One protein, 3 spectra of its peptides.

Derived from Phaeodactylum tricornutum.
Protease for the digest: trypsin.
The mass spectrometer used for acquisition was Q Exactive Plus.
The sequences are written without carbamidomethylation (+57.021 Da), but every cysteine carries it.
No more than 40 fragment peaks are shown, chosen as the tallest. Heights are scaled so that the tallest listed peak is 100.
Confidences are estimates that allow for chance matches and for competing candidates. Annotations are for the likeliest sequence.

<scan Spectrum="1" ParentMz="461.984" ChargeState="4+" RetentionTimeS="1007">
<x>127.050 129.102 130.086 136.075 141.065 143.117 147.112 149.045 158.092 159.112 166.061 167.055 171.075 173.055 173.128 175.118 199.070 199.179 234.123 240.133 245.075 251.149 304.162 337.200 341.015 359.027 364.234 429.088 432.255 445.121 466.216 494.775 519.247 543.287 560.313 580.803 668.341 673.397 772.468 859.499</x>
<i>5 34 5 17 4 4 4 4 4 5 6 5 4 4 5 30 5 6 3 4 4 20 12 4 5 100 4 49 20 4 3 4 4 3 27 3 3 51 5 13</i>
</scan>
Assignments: {"175.118": "y1 +R", "304.162": "y2 +E", "432.255": "y3 +K", "560.313": "y4 +Q", "673.397": "y5 +L", "337.200": "y5(2+)", "772.468": "y6 +V", "859.499": "y7 +S", "494.775": "y8(2+) +E", "580.803": "y10(2+) +GD", "364.234": "b3 +IIH", "158.092": "y1-17", "543.287": "y4-17", "199.179": "a2"}
Call: IIHM[Oxidation]SSGDESVLQKER 98%

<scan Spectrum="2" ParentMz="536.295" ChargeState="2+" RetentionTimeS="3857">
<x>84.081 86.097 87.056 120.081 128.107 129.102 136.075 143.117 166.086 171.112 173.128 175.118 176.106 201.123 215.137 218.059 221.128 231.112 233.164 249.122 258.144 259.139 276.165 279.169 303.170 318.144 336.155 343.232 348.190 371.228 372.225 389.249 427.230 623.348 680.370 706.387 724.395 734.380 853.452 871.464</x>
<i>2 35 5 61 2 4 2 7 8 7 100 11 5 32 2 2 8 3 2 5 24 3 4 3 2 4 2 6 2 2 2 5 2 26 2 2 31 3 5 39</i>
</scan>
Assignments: {"175.118": "y1 +R", "276.165": "y2 +T", "389.249": "y3 +L", "623.348": "y5 +SF", "724.395": "y6 +T", "871.464": "y7 +F", "201.123": "b2 +SL", "348.190": "b3 +F", "259.139": "y2-17", "372.225": "y3-17", "303.170": "y5-18(2+)", "706.387": "y6-18", "853.452": "y7-18", "427.230": "y7-18(2+)", "173.128": "a2", "215.137": "internal LT", "221.128": "internal FT-28", "231.112": "internal FT-18", "249.122": "internal FT", "318.144": "internal FTS-18", "336.155": "internal FTS", "86.097": "imm. L/I", "120.081": "imm. F"}
Call: SLFTSFLTR 99%

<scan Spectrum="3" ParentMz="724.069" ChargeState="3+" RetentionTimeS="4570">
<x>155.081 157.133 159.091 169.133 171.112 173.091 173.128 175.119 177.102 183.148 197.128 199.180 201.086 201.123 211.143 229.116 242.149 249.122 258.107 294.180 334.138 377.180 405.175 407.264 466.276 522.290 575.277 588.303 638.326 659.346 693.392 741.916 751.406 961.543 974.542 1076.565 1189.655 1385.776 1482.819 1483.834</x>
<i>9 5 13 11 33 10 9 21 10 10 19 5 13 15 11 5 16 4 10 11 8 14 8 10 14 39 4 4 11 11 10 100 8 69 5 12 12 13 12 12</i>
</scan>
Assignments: {"175.119": "y1 +R", "466.276": "y3 +YK", "638.326": "y5 +GD", "751.406": "y6 +L", "961.543": "y8 +PI", "1076.565": "y9 +D", "1189.655": "y10 +L", "1385.776": "y12 +PV", "693.392": "y12(2+)", "1482.819": "y13 +P", "741.916": "y13(2+)", "171.112": "b2 +AV", "242.149": "b3 +A", "575.277": "b6 +EGF", "169.133": "internal PV-28", "173.091": "internal AE-28", "183.148": "internal IP-28", "197.128": "internal PV", "201.086": "internal AE", "201.123": "internal LD-28", "211.143": "internal IP", "229.116": "internal LD", "258.107": "internal AEG", "294.180": "internal PPV", "334.138": "internal EGF", "405.175": "internal AEGF", "407.264": "internal IPPV", "522.290": "internal PPVLD", "1483.834": "y13+i"}
Call: AVAEGFIPPVLDPILGDYKR 99%

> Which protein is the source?
Exportin-1 (PTTT1_LOCUS33300, A0A8J9X6S1).

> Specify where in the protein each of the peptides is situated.
IIHMSSGDESVLQKER (104-119), SLFTSFLTR (282-290), AVAEGFIPPVLDPILGDYKR (786-805).

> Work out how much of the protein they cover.
Coverage 5% (45/907 residues).